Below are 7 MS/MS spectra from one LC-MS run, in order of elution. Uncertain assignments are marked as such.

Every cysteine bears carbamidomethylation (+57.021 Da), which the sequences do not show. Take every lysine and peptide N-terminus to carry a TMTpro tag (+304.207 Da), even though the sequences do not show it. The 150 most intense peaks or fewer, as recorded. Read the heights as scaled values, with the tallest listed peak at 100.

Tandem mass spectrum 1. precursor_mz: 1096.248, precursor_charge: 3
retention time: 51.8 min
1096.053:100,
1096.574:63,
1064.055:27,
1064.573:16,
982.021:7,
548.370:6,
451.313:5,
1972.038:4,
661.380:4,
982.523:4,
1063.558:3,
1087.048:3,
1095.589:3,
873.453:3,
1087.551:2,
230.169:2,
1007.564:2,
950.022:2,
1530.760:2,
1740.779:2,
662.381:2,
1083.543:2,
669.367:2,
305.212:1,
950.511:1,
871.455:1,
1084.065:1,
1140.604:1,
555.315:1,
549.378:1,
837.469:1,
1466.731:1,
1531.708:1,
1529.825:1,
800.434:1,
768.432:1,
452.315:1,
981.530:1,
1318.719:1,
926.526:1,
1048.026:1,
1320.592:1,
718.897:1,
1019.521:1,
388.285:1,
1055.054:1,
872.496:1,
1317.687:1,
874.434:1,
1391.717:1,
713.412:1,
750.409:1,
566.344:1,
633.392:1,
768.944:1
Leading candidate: QKEDVEVVGGSDGEGAIGLSSDPK at M+1 - 80%; alternatively QKEDVDIVGGSDGEGAIGLSSDPK at M+1 - 10%
Another sequence also explains some of the peaks.
What each peak is, taking the likeliest candidate:
y1 451.313
y2 548.370
y4 750.409
y5 837.469
y7 1007.564
b4^2 555.315
b6^2 669.367
b7^2 718.897
b8^2 768.432
b14^2 1019.521
b15^2 1048.026
b16^2 1083.543
intact tag 305.212
y1 13C 452.315
y2 13C 549.378

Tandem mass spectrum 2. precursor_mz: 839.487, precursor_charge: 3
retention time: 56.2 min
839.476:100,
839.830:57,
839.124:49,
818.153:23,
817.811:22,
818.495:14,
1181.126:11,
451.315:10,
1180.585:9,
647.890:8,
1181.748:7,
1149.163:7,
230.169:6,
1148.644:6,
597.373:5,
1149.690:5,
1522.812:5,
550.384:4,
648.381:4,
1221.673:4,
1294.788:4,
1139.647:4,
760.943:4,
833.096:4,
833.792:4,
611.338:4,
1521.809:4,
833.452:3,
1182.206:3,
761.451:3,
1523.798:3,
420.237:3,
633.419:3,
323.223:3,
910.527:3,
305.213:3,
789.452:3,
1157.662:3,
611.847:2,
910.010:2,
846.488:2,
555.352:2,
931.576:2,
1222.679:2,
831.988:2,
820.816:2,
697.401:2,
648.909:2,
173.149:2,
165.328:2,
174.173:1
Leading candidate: DLKEVTPEGLQM[Oxidation]VK at M+1 - 99%
Matched intensity: 15%
What each peak is:
y1 451.315
y2 550.384
y8 1221.673
y8^2 611.338
b1 420.237
b5^2 597.373
b6 1294.788
b6^2 647.890
b8^2 760.943
b9^2 789.452
b11^2 910.010
y3-CH4SO 633.419
y6-CH4SO 931.576
intact tag 305.213
b8^2 13C 761.451
y8 13C 1222.679

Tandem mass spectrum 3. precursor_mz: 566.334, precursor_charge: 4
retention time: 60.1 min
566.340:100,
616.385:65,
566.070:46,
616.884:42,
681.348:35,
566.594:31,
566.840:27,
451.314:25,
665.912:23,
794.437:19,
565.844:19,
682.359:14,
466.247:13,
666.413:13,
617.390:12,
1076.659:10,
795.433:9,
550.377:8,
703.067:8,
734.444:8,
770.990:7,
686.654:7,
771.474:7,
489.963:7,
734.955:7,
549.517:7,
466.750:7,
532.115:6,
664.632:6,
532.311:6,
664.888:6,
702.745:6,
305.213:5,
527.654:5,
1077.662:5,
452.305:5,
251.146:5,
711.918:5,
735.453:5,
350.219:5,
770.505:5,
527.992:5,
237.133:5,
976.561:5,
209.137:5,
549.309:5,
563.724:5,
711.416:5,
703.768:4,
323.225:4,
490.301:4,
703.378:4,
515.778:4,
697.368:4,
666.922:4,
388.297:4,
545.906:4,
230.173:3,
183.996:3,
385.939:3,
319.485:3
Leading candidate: FNDIHVPVRLESVK at M+1 - 85%
Matched intensity: 43%
What each peak is:
y1 451.314
y2 550.377
y8^2 616.385
y9^2 665.912
y10^2 734.444
y10^3 489.963
y11^3 527.654
b3 681.348
b4 794.437
b5^2 466.247
b6^2 515.778
internal-HV-CO 209.137
internal-HV 237.133
internal-IH 251.146
intact tag 305.213
b5^2 13C 466.750
y10^3 13C 490.301
y11^3 13C 527.992
y8^2 13C 616.884
y8^2 13C2 617.390
y9^2 13C 666.413

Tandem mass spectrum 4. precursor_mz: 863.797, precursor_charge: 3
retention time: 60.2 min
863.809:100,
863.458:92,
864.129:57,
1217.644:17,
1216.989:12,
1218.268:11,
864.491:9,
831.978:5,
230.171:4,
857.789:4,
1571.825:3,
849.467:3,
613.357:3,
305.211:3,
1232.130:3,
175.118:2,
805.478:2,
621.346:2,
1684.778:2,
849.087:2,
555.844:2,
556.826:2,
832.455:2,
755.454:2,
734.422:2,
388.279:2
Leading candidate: TNTLAVTGGEDDKAFVWR at M+1 - 90%
Matched intensity: 5%
What each peak is:
y1 175.118
y6^2 555.844
y7^2 613.357
b3 621.346
b4 734.422
b5 805.478
precursor-NH3^3 857.789

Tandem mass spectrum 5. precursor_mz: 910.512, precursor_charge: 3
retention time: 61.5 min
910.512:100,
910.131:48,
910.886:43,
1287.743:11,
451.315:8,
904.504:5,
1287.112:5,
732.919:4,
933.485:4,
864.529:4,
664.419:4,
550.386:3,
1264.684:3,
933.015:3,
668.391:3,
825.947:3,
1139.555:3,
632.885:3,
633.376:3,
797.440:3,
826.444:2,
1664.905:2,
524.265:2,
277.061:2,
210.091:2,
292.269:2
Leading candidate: ADDKLIAEEGVDSLNVK at M+1 - 90%
Matched intensity: 17%
What each peak is:
y1 451.315
y2 550.386
y3 664.419
y5 864.529
y9 1264.684
b6^2 632.885
b7^2 668.391
b8^2 732.919
b9^2 797.440
b10^2 825.947
b12^2 933.015
precursor-NH3^3 904.504
b10^2 13C 826.444

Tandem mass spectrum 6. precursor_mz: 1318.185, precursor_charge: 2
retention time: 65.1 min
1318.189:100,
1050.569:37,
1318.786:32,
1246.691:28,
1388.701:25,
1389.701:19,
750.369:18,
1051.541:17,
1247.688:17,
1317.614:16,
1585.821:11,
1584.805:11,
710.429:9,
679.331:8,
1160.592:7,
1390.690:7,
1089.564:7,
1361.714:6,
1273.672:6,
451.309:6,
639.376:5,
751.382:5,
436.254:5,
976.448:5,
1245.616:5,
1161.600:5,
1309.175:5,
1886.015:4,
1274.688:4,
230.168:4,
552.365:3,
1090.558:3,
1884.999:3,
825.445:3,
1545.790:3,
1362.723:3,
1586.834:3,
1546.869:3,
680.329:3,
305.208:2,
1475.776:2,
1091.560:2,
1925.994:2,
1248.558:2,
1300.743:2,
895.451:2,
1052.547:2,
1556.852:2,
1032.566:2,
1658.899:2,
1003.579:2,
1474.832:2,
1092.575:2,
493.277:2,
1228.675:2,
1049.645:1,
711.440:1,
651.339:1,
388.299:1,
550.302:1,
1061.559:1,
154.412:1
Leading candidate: MGGEAPELALDPVPQDASTK at M+1 - 99%
Matched intensity: 54%
Species: Homo sapiens
What each peak is:
y1 451.309
y2 552.365
y4 710.429
y5 825.445
y7 1050.569
y9 1246.691
y10 1361.714
y11 1474.832
y13 1658.899
y15 1884.999
b1 436.254
b2 493.277
b3 550.302
b4 679.331
b5 750.369
b8 1089.564
b9 1160.592
b10 1273.672
b11 1388.701
b13 1584.805
y7-H2O 1032.566
y9-H2O 1228.675
a4 651.339
a8 1061.559
precursor-NH3^2 1309.175
b4 13C 680.329
b8 13C 1090.558
b8 13C2 1091.560
b9 13C 1161.600
y9 13C 1247.688
y10 13C 1362.723
b11 13C 1389.701
b13 13C 1585.821
b13 13C2 1586.834
y15 13C 1886.015

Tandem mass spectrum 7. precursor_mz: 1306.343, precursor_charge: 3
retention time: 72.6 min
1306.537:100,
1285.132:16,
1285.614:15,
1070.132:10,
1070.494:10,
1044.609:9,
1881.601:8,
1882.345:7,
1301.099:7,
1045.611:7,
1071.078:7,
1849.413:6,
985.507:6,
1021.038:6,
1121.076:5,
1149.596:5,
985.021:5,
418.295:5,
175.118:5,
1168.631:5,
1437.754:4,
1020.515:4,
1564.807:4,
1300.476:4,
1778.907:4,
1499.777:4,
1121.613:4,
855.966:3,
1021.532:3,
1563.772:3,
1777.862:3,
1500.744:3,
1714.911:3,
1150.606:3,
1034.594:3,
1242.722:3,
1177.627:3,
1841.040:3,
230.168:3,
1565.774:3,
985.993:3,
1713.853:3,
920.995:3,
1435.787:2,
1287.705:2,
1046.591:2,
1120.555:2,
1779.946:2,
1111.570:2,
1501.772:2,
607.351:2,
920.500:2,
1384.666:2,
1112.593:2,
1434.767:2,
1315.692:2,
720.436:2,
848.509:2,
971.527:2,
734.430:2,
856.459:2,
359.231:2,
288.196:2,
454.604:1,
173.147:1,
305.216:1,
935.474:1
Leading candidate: LSQTSNVDKEEEAVTIEM[Oxidation]NEPVQLTFALR at M+1 - 98%
Matched intensity: 24%
Species: Homo sapiens
What each peak is:
y1 175.118
y2 288.196
y3 359.231
y5 607.351
y6 720.436
y7 848.509
y9 1044.609
y11 1287.705
y12 1434.767
y13 1563.772
b1 418.295
b4 734.430
b7 1034.594
b8 1149.596
b10^2 855.966
b11^2 920.500
b12^2 985.021
b13^2 1020.515
y13-CH4SO 1499.777
b15-H2O^2 1111.570
b16-NH3^2 1168.631
a8 1121.613
b11^2 13C 920.995
y9 13C 1045.611
b8 13C 1150.606

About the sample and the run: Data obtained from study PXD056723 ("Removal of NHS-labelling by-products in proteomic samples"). Species listed for the study: Homo sapiens and Bos taurus. Sample conditions: strain: Expi293; material: cell line tryptic peptides; treatment: Tris quench. Protein cleavage by trypsin. The peptide ions were fragmented by HCD; the mass spectrometer was Orbitrap Ascend.